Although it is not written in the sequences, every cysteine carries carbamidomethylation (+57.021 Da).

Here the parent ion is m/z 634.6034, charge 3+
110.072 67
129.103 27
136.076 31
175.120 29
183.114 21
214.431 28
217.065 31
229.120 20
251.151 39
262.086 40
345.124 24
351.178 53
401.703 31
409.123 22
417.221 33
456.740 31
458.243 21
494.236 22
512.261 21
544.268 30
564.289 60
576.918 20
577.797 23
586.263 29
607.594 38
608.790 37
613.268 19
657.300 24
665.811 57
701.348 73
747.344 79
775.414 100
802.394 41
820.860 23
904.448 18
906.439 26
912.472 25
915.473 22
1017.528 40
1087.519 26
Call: M(+15.99)NM(+15.99)YNEGDLTHFNQR
ID confidence: high
Modified residues: oxidation on M1 and oxidation on M3
Chemical formula: C78H116N24O28S2
Calculated monoisotopic mass: 1900.7832 Da
Intensity explained: 62%
Bonds covered: 11 of 14
Organism: Danio rerio
Order taken from the database: M1-N2, G7-D8, N13-Q14
Fragment matches:
- 747.344: y12(2+)
- 701.348: y5
- 110.072: imm H
- 564.289: y4
- 665.811: y11(2+)
- 351.178: y5(2+)
- 802.394: y6
- 262.086: b2
- 608.790: y10(2+)
- 417.221: y3
- 136.076: imm Y
- 401.703: y6(2+)
- 544.268: y9(2+)
- 175.120: y1
- 1087.519: y9
- 657.300: y11-NH3(2+)
- 345.124: b3-CH4SO
- 820.860: y13(2+)
- 409.123: b3
- 915.473: y7
- 458.243: y7(2+)
- 229.120: internal DL
- 613.268: prec-CH4SO(3+)

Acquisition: The sample under study is from Danio rerio. Recorded for this sample: material: gastrointestinal tract. The proteins had been digested by trypsin. MS instrument: Q Exactive HF | fragmentation: HCD.